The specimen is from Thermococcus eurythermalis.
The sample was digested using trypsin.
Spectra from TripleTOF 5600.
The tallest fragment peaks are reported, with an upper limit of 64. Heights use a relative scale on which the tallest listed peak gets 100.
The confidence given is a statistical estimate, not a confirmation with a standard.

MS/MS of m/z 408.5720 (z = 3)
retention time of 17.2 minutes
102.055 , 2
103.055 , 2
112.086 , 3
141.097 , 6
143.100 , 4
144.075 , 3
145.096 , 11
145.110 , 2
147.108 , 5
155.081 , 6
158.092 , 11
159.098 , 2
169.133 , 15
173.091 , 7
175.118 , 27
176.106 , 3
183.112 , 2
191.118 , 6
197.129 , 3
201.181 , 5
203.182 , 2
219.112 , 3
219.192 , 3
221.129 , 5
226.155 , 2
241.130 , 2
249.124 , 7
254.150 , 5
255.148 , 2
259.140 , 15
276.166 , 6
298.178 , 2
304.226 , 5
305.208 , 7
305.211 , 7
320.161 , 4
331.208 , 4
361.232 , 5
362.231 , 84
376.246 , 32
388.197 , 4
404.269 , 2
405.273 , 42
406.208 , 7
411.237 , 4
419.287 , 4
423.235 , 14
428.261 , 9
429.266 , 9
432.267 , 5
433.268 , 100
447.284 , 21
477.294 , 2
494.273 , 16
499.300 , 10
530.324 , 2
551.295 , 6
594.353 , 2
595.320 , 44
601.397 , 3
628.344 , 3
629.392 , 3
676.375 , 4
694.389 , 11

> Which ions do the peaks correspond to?
y1 175.118, y2 276.166, y3 423.235, y4 494.273, y5 595.320, y6 694.389, b1 362.231, b2 433.268, b3 530.324, b4 629.392, y1-NH3 158.092, y2-NH3 259.140, y3-NH3 406.208, y6-H2O 676.375, a2 405.273, a4 601.397, int. TA-CO 145.096, int. TA-H2O 155.081, int. PV-CO 169.133, int. TA 173.091, int. AF-CO 191.118, int. PV 197.129, int. AF 219.112, int. FT-CO 221.129, int. FT 249.124, int. PVT 298.178, int. TAF 320.161, immonium R-NH3 112.086, whole tag 305.211

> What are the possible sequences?
[iTRAQ8plex]-GAPVTAFTR - 99%

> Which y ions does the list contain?
y1, y2, y3, y4, y5 and y6.

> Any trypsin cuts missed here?
None were missed.